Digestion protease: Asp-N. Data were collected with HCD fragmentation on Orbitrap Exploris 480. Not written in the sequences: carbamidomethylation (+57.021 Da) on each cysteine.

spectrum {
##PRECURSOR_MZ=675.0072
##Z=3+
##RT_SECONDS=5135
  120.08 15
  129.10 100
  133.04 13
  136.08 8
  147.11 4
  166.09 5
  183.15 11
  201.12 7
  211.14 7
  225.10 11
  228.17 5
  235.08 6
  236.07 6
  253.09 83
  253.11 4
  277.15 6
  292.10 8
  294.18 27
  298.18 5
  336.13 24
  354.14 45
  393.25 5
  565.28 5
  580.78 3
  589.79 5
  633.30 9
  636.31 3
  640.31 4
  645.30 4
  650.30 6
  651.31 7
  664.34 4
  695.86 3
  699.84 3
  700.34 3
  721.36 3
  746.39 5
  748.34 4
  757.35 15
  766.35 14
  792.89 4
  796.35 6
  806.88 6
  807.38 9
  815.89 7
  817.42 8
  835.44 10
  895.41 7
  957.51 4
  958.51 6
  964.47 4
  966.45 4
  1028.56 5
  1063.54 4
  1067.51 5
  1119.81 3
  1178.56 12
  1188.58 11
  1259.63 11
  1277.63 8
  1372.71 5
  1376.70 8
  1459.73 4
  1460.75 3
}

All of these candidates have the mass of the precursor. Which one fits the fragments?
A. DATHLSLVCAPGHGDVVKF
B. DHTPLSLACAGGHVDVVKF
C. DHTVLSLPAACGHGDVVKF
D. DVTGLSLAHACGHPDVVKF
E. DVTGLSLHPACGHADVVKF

Chosen: B (DHTPLSLACAGGHVDVVKF). b and y ions matched in the spectrum: 5 for A, 15 for B, 9 for C, 6 for D and 5 for E.

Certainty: firm, 99%
Fragment assignments: 120.08 = imm F | 133.04 = imm C(cam) | 166.09 = y1 | 183.15 = internal PL-CO | 201.12 = internal LS | 211.14 = internal PL | 225.10 = a2 | 228.17 = internal VK | 235.08 = b2-H2O | 253.09 = b2 | 277.15 = y2-NH3 | 294.18 = y2 | 298.18 = internal PLS | 336.13 = b3-H2O | 354.14 = b3 | 393.25 = y3 | 633.30 = b6-H2O | 650.30 = b13-H2O++ | 651.31 = b6 | 699.84 = b14-H2O++ | 700.34 = b14-H2O++ isotope | 721.36 = y14-H2O++ | 746.39 = b7-H2O | 757.35 = b15-H2O++ | 766.35 = b15++ | 806.88 = b16-H2O++ | 807.38 = b16-H2O++ isotope | 815.89 = b16++ | 817.42 = b8-H2O | 835.44 = b8 | 957.51 = y9 | 1028.56 = y10 | 1188.58 = y11 | 1259.63 = y12 | 1372.71 = y13 | 1459.73 = y14